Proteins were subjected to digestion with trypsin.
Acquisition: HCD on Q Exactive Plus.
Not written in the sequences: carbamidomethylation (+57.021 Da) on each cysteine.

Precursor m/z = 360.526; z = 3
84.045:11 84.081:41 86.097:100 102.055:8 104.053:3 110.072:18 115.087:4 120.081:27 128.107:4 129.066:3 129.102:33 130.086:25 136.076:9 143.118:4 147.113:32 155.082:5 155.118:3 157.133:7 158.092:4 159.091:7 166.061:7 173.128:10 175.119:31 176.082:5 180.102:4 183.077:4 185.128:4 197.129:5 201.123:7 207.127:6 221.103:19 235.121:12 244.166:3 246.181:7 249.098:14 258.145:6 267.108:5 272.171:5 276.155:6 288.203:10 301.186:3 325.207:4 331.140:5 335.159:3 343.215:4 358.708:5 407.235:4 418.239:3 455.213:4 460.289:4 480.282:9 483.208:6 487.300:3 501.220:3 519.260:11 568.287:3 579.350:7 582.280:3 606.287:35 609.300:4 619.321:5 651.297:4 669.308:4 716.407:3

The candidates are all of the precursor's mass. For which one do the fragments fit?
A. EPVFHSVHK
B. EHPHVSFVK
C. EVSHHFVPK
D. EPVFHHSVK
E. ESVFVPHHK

Answer: B

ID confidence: almost certain
Peak labels: {"immonium E-H2O": 84.05, "immonium K-NH3": 84.08, "a1": 102.06, "immonium H": 110.07, "immonium F": 120.08, "y1-H2O": 129.10, "y1-NH3": 130.09, "y1": 147.11, "y3++": 197.13, "y2": 246.18, "b2-H2O": 249.10, "b2": 267.11, "b6-H2O++": 335.16, "y6++": 358.71, "y7++": 407.24, "y4": 480.28, "b4-H2O": 483.21, "b4": 501.22, "int(PHVSF)": 568.29, "y5": 579.35, "b5-H2O": 582.28, "b6-H2O": 669.31, "y6": 716.41}